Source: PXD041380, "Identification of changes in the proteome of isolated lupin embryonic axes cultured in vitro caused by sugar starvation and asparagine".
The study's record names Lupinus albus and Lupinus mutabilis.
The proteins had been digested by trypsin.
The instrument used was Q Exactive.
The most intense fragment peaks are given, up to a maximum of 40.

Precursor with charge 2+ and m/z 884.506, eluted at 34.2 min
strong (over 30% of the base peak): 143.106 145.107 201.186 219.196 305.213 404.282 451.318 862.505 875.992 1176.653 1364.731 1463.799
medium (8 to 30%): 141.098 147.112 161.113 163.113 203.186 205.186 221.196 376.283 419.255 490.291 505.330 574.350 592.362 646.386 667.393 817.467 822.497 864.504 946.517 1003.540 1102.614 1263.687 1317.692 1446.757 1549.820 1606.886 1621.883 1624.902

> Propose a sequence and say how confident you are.
[iTRAQ8plex]-VTSPQEGNSIK[iTRAQ8plex] (prob. 0.99)

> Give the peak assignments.
305.21 is cleaved tag, 376.28 is a1, 404.28 is b1, 451.32 is y1, 505.33 is b2, 574.35 is b3-H2O, 592.36 is b3, 817.47 is b5, 822.50 is y5, 875.99 is p-NH3++, 946.52 is b6, 1003.54 is b7, 1176.65 is y8, 1263.69 is y9, 1317.69 is b10, 1364.73 is y10

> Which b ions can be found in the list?
b1, b2, b3, b5, b6, b7 and b10.

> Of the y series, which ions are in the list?
y1, y5, y8, y9 and y10.